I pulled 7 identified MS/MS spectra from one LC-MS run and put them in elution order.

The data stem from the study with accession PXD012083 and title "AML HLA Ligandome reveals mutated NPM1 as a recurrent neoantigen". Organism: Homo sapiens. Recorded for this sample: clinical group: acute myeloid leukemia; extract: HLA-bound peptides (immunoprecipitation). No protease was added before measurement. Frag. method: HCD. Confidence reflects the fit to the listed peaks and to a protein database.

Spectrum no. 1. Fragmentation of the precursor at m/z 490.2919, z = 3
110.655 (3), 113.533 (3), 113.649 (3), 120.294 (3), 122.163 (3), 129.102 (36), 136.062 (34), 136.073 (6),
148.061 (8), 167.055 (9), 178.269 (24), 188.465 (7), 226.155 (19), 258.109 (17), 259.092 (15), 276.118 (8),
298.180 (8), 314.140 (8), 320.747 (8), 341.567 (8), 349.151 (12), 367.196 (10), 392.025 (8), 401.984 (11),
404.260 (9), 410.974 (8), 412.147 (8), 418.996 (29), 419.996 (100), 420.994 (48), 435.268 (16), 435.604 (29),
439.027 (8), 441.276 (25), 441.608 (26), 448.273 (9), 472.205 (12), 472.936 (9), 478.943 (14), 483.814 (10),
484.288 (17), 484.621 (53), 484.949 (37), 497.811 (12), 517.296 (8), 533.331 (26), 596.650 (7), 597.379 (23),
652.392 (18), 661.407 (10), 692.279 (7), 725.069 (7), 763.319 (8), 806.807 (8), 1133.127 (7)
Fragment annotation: 148.061 = y1 +E, 276.118 = y2 +Q, 448.273 = b8^2+, 497.811 = b9^2+ +V, 533.331 = b10^2+ +A, 597.379 = b11^2+ +K, 661.407 = b12^2+ +Q, 258.109 = y2-H2O, 259.092 = y2-NH3, 652.392 = b6-H2O, 484.288 = parent-H2O^3+, 484.621 = parent-NH3^3+
Assignment: KVRGQTPKVAKQE, fairly high
Mods: none | Monoisotopic mass: 1467.8522 Da | Share of listed intensity explained: 25% | Cleavages seen: 5 of 12

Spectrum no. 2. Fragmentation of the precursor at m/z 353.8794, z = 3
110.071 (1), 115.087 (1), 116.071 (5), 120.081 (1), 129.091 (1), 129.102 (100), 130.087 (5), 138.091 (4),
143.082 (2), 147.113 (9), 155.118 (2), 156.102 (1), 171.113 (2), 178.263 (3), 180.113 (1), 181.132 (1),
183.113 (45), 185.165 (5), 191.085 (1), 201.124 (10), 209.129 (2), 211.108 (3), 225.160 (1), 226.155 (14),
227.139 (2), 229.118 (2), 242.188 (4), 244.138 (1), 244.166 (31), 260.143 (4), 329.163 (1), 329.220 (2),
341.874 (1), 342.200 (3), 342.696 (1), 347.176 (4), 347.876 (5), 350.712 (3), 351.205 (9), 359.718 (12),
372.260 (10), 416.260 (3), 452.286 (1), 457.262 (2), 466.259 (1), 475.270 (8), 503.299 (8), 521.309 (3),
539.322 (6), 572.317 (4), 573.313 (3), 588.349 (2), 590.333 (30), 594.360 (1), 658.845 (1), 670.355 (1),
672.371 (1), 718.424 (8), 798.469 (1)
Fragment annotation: 147.113 = y1 +K, 244.166 = y2 +P, 372.260 = y3 +K, 503.299 = y4 +M, 590.333 = y5 +S, 718.424 = y6 +K, 359.718 = y6^2+, 416.260 = y7^2+ +I, 229.118 = b2 +EV, 342.200 = b3 +I, 457.262 = b8^2+, 129.102 = y1-H2O, 130.087 = y1-NH3, 226.155 = y2-H2O, 227.139 = y2-NH3, 572.317 = y5-H2O, 350.712 = y6-H2O^2+, 351.205 = y6-NH3^2+, 211.108 = b2-H2O, 452.286 = b4-H2O, 539.322 = b5-H2O, 670.355 = b6-H2O, 201.124 = a2, 347.876 = parent-H2O^3+, 242.188 = internal IK, 260.143 = internal MK, 329.163 = internal KSM-H2O, 329.220 = internal IKS, 347.176 = internal KSM, 475.270 = internal KSMK
Assignment: EVIKSMKPK, high
Mods: none | Monoisotopic mass: 1058.6158 Da | Share of listed intensity explained: 76% | Cleavages seen: 7 of 8

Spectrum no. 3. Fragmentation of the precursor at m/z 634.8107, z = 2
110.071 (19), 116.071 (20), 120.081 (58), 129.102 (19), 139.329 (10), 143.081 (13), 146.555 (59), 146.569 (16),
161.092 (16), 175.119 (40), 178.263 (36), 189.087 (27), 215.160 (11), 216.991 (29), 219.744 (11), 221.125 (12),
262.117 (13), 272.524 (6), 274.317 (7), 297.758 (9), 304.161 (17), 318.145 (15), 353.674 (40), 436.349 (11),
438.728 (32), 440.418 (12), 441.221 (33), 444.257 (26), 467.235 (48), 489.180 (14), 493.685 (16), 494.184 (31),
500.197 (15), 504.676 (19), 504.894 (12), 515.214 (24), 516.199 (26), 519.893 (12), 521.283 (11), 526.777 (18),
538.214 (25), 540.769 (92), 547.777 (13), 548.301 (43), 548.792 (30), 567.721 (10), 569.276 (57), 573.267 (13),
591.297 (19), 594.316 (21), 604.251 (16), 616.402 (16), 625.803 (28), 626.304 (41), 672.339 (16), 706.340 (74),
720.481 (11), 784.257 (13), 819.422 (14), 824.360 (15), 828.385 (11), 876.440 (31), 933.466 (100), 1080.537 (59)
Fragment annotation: 175.119 = y1 +R, 304.161 = y2 +E, 441.221 = y3 +H, 569.276 = y4 +Q, 706.340 = y5 +H, 353.674 = y5^2+, 819.422 = y6 +L, 876.440 = y7 +G, 438.728 = y7^2+, 933.466 = y8 +G, 467.235 = y8^2+, 1080.537 = y9 +F, 540.769 = y9^2+, 591.297 = y10^2+ +T, 189.087 = b2 +ST, 318.145 = b3-H2O, 161.092 = a2, 625.803 = parent-H2O^2+, 626.304 = parent-NH3^2+, 262.117 = internal FGG, 110.071 = immonium H, 120.081 = immonium F
Assignment: STFGGLHQHER, high
Mods: none | Monoisotopic mass: 1267.6058 Da | Share of listed intensity explained: 54% | Cleavages seen: 10 of 10

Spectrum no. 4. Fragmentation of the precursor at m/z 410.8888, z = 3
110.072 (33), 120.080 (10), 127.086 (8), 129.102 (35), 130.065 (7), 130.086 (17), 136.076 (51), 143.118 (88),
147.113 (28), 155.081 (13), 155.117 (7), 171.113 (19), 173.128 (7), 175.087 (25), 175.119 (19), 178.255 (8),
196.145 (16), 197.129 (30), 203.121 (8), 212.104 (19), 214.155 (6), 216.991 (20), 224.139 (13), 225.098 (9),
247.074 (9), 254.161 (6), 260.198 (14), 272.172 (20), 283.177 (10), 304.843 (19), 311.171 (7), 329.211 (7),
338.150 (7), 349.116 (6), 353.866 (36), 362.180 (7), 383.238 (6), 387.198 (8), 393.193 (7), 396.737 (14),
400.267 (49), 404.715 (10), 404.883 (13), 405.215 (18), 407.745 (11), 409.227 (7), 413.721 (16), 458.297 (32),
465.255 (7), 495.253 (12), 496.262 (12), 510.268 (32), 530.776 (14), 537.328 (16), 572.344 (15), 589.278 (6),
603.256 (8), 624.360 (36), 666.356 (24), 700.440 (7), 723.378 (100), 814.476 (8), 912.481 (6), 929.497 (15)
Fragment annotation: 147.113 = y1 +K, 260.198 = y2 +I, 458.297 = y4 +PT, 572.344 = y5 +N, 700.440 = y6 +K, 814.476 = y7 +N, 407.745 = y7^2+, 929.497 = y8 +D, 465.255 = y8^2+, 530.776 = y9^2+ +M, 171.113 = b2 +AV, 129.102 = y1-H2O, 130.086 = y1-NH3, 912.481 = y8-NH3, 143.118 = a2, 404.883 = parent-H2O^3+, 405.215 = parent-NH3^3+
Assignment: AVMDNKNPTIK, high
Mods: none | Monoisotopic mass: 1229.6438 Da | Share of listed intensity explained: 30% | Cleavages seen: 8 of 10

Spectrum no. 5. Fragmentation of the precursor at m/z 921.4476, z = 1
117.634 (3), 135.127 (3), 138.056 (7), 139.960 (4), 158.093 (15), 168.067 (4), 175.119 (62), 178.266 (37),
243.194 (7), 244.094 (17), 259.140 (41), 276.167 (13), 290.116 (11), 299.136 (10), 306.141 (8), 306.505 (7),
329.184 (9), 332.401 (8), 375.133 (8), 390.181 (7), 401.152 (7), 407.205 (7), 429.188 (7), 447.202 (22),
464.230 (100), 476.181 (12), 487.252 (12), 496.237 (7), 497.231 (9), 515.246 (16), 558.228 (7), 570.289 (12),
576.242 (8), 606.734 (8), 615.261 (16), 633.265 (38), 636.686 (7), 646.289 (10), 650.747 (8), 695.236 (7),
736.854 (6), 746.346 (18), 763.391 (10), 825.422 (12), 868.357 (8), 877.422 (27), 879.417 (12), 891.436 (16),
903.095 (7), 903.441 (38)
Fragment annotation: 175.119 = y1 +R, 276.167 = y2 +T, 407.205 = y3 +M, 464.230 = y4 +G, 329.184 = b4, 515.246 = b6 +EG, 646.289 = b7 +M, 447.202 = y4-NH3, 576.242 = y5-NH3, 633.265 = y6-NH3, 746.346 = y7-NH3, 497.231 = b6-H2O, 487.252 = a6, 903.441 = parent-H2O, 244.094 = internal GEG, 290.116 = internal GMT, 375.133 = internal GEGM
Assignment: SAIGEGMTR, high
Mods: none | Monoisotopic mass: 920.4386 Da | Share of listed intensity explained: 53% | Cleavages seen: 5 of 8

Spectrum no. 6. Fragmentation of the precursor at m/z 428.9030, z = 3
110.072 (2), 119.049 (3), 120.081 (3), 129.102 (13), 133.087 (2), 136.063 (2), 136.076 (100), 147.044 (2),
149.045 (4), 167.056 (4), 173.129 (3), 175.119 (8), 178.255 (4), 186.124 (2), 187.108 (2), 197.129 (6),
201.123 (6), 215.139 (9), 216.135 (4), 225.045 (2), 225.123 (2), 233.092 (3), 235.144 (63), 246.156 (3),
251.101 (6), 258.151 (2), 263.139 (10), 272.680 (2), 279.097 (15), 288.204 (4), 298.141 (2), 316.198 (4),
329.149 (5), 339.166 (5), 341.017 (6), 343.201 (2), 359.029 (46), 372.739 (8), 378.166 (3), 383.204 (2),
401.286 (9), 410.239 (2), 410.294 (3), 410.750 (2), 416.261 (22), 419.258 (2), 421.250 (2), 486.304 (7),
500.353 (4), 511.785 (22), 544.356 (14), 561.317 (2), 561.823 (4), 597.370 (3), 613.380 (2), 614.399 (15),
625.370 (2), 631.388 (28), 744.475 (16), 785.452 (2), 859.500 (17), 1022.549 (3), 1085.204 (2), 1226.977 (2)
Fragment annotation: 175.119 = y1 +R, 246.156 = y2 +A, 416.261 = y4 +GL, 544.356 = y5 +K, 272.680 = y5^2+, 631.388 = y6 +S, 316.198 = y6^2+, 744.475 = y7 +L, 372.739 = y7^2+, 859.500 = y8 +D, 511.785 = y9^2+ +Y, 561.317 = y10^2+ +V, 263.139 = b2 +YV, 613.380 = y6-H2O, 421.250 = y8-H2O^2+, 235.144 = a2, 173.129 = internal LS-CO, 186.124 = internal KG, 201.123 = internal LS, 216.135 = internal SK, 251.101 = internal YD-CO, 279.097 = internal YD, 378.166 = internal VYD, 136.076 = immonium Y
Assignment: YVYDLSKGLAR, high
Mods: none | Monoisotopic mass: 1283.6874 Da | Share of listed intensity explained: 65% | Cleavages seen: 9 of 10

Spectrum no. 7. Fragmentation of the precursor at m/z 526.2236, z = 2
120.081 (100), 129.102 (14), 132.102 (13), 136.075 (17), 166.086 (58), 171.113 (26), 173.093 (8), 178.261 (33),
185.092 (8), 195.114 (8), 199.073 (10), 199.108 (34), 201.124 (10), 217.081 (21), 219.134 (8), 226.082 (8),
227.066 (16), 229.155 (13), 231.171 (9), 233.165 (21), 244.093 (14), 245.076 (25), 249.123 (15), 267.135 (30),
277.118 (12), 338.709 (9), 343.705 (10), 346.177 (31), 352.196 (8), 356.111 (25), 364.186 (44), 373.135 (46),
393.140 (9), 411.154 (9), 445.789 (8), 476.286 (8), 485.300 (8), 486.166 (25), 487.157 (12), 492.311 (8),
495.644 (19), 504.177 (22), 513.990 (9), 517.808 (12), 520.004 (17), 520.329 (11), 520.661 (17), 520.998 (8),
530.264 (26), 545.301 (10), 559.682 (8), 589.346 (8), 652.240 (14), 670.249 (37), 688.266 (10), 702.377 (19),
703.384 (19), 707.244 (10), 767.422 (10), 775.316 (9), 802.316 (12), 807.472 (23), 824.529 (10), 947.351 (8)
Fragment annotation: 166.086 = y1 +F, 267.135 = y2 +T, 364.186 = y3 +P, 244.093 = b2 +QD, 373.135 = b3 +E, 504.177 = b4 +M, 688.266 = b6 +PS, 249.123 = y2-H2O, 346.177 = y3-H2O, 530.264 = y5-H2O, 226.082 = b2-H2O, 227.066 = b2-NH3, 356.111 = b3-NH3, 486.166 = b4-H2O, 487.157 = b4-NH3, 670.249 = b6-H2O, 171.113 = internal PT-CO, 185.092 = internal PS, 199.108 = internal PT, 217.081 = internal DE-CO, 245.076 = internal DE, 120.081 = immonium F
Assignment: QDEMPSPTF, high
Mods: none | Monoisotopic mass: 1050.4328 Da | Share of listed intensity explained: 56% | Cleavages seen: 6 of 8